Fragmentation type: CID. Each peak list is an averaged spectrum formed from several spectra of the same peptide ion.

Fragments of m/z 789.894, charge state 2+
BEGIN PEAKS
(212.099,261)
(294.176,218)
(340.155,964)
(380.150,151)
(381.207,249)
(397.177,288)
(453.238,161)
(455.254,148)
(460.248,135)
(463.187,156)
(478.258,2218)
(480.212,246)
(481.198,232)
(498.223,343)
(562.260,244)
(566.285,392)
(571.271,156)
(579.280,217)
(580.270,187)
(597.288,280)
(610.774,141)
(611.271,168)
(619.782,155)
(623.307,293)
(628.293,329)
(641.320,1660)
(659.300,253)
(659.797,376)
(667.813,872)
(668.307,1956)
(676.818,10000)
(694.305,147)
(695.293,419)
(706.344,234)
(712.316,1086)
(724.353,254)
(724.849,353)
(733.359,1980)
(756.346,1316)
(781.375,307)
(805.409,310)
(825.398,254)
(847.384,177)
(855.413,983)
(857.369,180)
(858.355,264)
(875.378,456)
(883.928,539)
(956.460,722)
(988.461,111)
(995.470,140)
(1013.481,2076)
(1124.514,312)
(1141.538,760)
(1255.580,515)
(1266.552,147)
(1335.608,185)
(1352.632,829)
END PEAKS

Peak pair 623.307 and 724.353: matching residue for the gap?
Measured gap 101.046 versus residue mass 101.048: a match to threonine (T).

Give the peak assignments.
676.82,y12++
478.26,y4
1013.48,y9
733.36,y13++
668.31,y12-NH3++
641.32,y5
756.35,y6
855.41,y7
340.16,internal-PNQ
667.81,y12-H2O++
1352.63,y12
1141.54,y10
956.46,y8
1255.58,y11
566.29,b5
724.85,y13-NH3++
498.22,internal-PNQGT
628.29,y11++
1124.51,y10-NH3
805.41,b8-H2O
781.38,parent-NH3++
623.31,b6
397.18,internal-PNQG
597.29,internal-PNQGTV
212.10,internal-PN
724.35,b7
381.21,y3
706.34,b7-H2O
294.18,y2
1335.61,y12-NH3
453.24,internal-LPNQ
571.27,y10++
619.78,y11-NH3++
995.47,y9-H2O
460.25,y4-H2O

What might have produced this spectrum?
(ac)-ALPNQGTVDYPSFK
Confidence: very high